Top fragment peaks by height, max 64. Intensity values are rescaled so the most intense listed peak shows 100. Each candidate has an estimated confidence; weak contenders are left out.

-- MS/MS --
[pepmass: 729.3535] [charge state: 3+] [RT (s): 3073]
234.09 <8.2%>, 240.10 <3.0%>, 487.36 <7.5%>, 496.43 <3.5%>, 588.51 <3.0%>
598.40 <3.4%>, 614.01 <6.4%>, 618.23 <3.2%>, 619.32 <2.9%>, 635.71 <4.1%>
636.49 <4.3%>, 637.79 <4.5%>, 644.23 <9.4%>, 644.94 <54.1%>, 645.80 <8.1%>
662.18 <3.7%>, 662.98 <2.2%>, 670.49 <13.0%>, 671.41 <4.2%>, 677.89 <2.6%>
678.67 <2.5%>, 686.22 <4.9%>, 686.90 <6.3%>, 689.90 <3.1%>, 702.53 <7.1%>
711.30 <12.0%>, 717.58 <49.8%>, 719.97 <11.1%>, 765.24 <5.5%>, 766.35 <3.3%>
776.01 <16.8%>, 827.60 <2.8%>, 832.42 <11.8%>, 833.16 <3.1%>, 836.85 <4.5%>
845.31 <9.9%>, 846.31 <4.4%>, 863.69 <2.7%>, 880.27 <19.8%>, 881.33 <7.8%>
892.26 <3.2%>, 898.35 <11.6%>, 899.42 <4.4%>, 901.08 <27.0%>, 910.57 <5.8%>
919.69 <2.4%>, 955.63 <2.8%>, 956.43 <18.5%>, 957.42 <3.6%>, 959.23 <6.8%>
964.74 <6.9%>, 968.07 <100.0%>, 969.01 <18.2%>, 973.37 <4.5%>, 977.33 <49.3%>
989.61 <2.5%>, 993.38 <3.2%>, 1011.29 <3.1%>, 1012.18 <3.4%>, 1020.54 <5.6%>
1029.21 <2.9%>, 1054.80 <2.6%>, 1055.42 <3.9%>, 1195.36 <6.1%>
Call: EKQHLFDLSDKDSFFDSK (firm)
Modifications: none | Molecular formula: C98H144N24O33 | Monoisotopic mass: 2185.0328 Da | Mass error: +2.7 ppm | Bond coverage: 10 of 17 | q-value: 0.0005 | Precursor neutral mass: 2185.039 Da | Residues the ladder does not order: K2-Q3, S9-D10, D12-D16, S17-K18
Fragment annotation:
234.09 → y2
240.10 → b2-H2O
588.51 → y10++
644.94 → y11++
702.53 → y12++
719.97 → b12-H2O++
776.01 → y13++
832.42 → y14++
845.31 → y7
846.31 → y7 isotope
880.27 → b7-H2O
898.35 → b7
899.42 → b7 isotope
901.08 → y15++
968.07 → b16-H2O++
973.37 → y8
977.33 → b16++
1029.21 → y17++

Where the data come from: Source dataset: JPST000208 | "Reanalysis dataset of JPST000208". The sample originates from Homo sapiens. Experimental condition: material: cultured cells; health: colorectal cancer; mixed cell lines: SW480 (non-metastatic) and SW620 (metastatic). Cleaved with trypsin. Spectra were acquired on LTQ Orbitrap Velos. The fragment scans are low resolution (about ±0.5 m/z).